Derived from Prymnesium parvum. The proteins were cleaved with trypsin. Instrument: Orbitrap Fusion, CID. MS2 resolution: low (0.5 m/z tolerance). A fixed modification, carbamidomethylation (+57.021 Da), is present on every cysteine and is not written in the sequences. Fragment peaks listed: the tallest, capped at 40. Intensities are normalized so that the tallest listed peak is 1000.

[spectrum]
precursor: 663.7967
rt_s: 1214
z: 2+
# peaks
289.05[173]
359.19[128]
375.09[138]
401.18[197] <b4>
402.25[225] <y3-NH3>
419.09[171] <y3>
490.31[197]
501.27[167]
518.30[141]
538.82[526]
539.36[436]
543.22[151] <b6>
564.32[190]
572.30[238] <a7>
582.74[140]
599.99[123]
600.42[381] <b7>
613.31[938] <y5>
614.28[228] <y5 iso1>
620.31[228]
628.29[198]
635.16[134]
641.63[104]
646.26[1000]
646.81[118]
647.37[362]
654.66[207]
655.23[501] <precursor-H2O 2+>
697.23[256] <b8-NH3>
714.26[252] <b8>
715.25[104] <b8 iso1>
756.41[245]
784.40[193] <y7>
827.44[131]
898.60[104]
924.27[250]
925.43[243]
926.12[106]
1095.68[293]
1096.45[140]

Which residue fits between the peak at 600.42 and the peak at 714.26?
Observed 113.84, residue mass 114.04, matched to asparagine (N).

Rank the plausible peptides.
VEGDAAGNPPRDE - 99%